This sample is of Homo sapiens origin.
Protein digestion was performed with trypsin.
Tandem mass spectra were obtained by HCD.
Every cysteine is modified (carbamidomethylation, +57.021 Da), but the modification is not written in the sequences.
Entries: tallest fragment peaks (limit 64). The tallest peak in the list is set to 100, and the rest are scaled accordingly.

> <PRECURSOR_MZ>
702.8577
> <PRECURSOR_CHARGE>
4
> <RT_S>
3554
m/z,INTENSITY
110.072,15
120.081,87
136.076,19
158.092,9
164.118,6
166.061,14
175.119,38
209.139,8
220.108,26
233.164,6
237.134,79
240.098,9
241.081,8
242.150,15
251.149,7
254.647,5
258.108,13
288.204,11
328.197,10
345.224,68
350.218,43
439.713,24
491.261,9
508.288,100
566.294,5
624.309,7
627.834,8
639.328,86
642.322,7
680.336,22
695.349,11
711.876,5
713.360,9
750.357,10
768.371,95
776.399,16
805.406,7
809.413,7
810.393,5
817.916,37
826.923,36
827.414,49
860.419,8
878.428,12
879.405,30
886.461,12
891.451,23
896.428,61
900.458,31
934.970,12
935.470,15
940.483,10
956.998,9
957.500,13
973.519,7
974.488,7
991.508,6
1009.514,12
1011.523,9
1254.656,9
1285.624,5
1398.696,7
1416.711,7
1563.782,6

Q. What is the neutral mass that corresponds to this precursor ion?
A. It is 2807.402 Da, since (m/z − 1.00728) × 4 gives that value.

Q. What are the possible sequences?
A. VHLSENFLASRPAETFLQEMYGLR
Confidence: secure
Also possible: none

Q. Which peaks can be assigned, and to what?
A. {"Imm-H": 110.072, "Imm-F": 120.081, "Imm-Y": 136.076, "y1-NH3": 158.092, "y1": 175.119, "a2": 209.139, "b2": 237.134, "QE-H2O internal": 240.098, "LQ internal": 242.150, "HL internal": 251.149, "y4²⁺": 254.647, "QE internal": 258.108, "y2": 288.204, "y3-NH3": 328.197, "y3": 345.224, "b3": 350.218, "y7-H2O²⁺": 439.713, "y4-NH3": 491.261, "y4": 508.288, "b5": 566.294, "b11²⁺": 627.834, "y5": 639.328, "b6": 680.336, "b13²⁺": 711.876, "y6-H2O": 750.357, "y6": 768.371, "b14²⁺": 776.399, "b15-H2O²⁺": 817.916, "b15²⁺": 826.923, "y7-NH3": 879.405, "b16-H2O²⁺": 891.451, "y7": 896.428, "b16²⁺": 900.458, "y16²⁺": 934.970, "y16²⁺ 13C": 935.470, "b8": 940.483, "b17²⁺": 956.998, "b17²⁺ 13C": 957.500, "y17²⁺": 991.508, "y8": 1009.514, "b9": 1011.523, "b11": 1254.656}

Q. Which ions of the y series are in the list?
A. y1, y2, y3, y4, y5, y6, y7, y8, y16 and y17.

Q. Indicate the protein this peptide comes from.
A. Trafficking kinesin-binding protein 2 (TRAK2, O60296), residues 796 to 819.

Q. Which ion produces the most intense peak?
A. m/z 508.288: y4, the last 4 residues (YGLR), charge 1+.

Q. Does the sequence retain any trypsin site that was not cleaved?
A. Zero missed sites.